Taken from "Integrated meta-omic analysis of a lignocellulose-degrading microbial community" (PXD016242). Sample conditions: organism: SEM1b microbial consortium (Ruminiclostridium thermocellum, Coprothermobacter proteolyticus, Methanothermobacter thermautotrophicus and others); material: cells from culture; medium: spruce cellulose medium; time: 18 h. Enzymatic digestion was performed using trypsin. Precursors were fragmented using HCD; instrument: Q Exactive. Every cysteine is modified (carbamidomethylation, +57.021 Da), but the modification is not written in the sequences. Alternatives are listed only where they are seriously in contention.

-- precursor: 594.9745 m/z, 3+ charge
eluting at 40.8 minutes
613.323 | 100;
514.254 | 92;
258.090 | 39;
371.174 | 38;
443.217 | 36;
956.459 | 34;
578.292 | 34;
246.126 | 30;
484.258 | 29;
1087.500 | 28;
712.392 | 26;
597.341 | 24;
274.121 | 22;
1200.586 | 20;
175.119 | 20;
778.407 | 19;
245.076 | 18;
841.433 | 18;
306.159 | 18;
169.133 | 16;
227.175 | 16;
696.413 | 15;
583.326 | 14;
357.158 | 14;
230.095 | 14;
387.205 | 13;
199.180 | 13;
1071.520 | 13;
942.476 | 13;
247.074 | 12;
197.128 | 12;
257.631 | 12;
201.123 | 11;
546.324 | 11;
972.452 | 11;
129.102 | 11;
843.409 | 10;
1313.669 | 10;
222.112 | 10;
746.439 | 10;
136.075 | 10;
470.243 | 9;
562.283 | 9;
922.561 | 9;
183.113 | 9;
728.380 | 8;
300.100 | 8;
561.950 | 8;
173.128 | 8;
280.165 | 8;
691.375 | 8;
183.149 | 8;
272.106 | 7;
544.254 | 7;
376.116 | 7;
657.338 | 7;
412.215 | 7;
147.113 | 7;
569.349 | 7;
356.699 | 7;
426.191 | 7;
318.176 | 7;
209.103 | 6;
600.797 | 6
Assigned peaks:
| m/z | ion |
|---|---|
| 613.32 | y5 |
| 514.25 | y4 |
| 258.09 | internal PC |
| 371.17 | internal PCI |
| 443.22 | y3 |
| 956.46 | y8 |
| 246.13 | internal CI-28 |
| 484.26 | internal PCIL |
| 1087.50 | y9 |
| 712.39 | y6 |
| 597.34 | internal PCILL |
| 274.12 | internal CI |
| 1200.59 | y10 |
| 175.12 | y1 |
| 245.08 | internal DE |
| 841.43 | y7 |
| 306.16 | y2 |
| 169.13 | a2 |
| 227.18 | internal IL |
| 696.41 | b6 |
| 583.33 | b5 |
| 357.16 | b3 |
| 230.10 | internal PC-28 |
| 387.21 | internal CIL |
| 199.18 | internal IL-28 |
| 1071.52 | b9 |
| 942.48 | b8 |
| 247.07 | internal MD |
| 197.13 | b2 |
| 257.63 | y4^2 |
| 1313.67 | y11 |
| 222.11 | y3^2 |
| 470.24 | b4 |
| 562.28 | y14^3 iso1 |
| 728.38 | internal PCILLM |
| 561.95 | y14^3 |
| 544.25 | y9^2 |
| 376.12 | internal MDE |
| 657.34 | y11^2 |
| 412.22 | y7-18^2 |
| 356.70 | y6^2 |
| 426.19 | y3-17 |
| 209.10 | internal AH |
| 600.80 | y10^2 |
Best candidate: VPCILLMDEVVAHMR, very high
Modified residues: only the fixed ones; Mass error: +1.5 ppm; Share of listed intensity explained: 81%; Cleavages seen: 14 of 14; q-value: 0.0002; Species: Tepidanaerobacter acetatoxydans; Precursor neutral mass: 1781.902 Da; Order not shown by the fragments: none